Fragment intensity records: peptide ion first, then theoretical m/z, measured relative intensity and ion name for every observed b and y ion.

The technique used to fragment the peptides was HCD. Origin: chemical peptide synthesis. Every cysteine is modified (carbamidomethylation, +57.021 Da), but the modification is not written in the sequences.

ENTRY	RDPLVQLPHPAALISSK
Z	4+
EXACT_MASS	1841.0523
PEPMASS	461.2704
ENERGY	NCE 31
m/z=147.113; i=8; ion=y1+
m/z=217.634; i=1; ion=y4++
m/z=234.145; i=6; ion=y2+
m/z=241.640; i=1; ion=b4++
m/z=272.135; i=18; ion=b2+
m/z=291.174; i=3; ion=b5++
m/z=321.177; i=11; ion=y3+
m/z=355.203; i=1; ion=b6++
m/z=369.188; i=32; ion=b3+
m/z=393.740; i=5; ion=y8++
m/z=434.261; i=5; ion=y4+
m/z=454.270; i=24; ion=y13+++
m/z=462.269; i=17; ion=y9++
m/z=482.272; i=100; ion=b4+
m/z=510.795; i=20; ion=y10++
m/z=528.801; i=1; ion=b9++
m/z=547.345; i=3; ion=y5+
m/z=567.338; i=7; ion=y11++
m/z=581.341; i=19; ion=b5+
m/z=612.846; i=1; ion=b11++
m/z=618.382; i=3; ion=y6+
m/z=631.367; i=8; ion=y12++
m/z=648.365; i=4; ion=b12++
m/z=680.901; i=7; ion=y13++
m/z=689.419; i=3; ion=y7+
m/z=709.399; i=11; ion=b6+
m/z=786.472; i=53; ion=y8+
m/z=923.531; i=3; ion=y9+
m/z=1020.584; i=17; ion=y10+
m/z=1133.668; i=1; ion=y11+

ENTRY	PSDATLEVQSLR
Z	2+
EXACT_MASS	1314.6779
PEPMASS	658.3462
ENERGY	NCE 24
m/z=175.119; i=46; ion=y1+
m/z=185.092; i=52; ion=b2+
m/z=288.203; i=47; ion=y2+
m/z=300.119; i=57; ion=b3+
m/z=371.156; i=58; ion=b4+
m/z=375.235; i=28; ion=y3+
m/z=472.204; i=38; ion=b5+
m/z=503.294; i=42; ion=y4+
m/z=566.304; i=21; ion=y10++
m/z=585.288; i=45; ion=b6+
m/z=602.362; i=62; ion=y5+
m/z=609.820; i=25; ion=y11++
m/z=731.405; i=100; ion=y6+
m/z=813.399; i=29; ion=b8+
m/z=844.489; i=81; ion=y7+
m/z=945.536; i=84; ion=y8+
m/z=1016.573; i=22; ion=y9+
m/z=1131.600; i=41; ion=y10+
m/z=1218.632; i=51; ion=y11+

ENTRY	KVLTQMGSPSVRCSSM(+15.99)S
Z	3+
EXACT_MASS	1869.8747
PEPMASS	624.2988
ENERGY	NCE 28
m/z=106.050; i=52; ion=y1+
m/z=228.171; i=10; ion=b2+
m/z=253.085; i=43; ion=y2+
m/z=340.117; i=10; ion=y3+
m/z=341.255; i=18; ion=b3+
m/z=379.715; i=21; ion=b7++
m/z=423.231; i=17; ion=b8++
m/z=442.302; i=7; ion=b4+
m/z=513.721; i=100; ion=y9++
m/z=515.273; i=7; ion=b10++
m/z=557.237; i=9; ion=y10++
m/z=570.361; i=48; ion=b5+
m/z=642.858; i=14; ion=b12++
m/z=701.401; i=19; ion=b6+
m/z=722.874; i=6; ion=b13++
m/z=743.281; i=18; ion=y6+
m/z=758.423; i=31; ion=b7+
m/z=766.390; i=21; ion=b14++
m/z=809.906; i=76; ion=b15++
m/z=842.349; i=12; ion=y7+
m/z=845.455; i=76; ion=b8+
m/z=883.423; i=36; ion=b16++
m/z=929.382; i=22; ion=y8+
m/z=1026.434; i=46; ion=y9+
m/z=1170.488; i=6; ion=y11+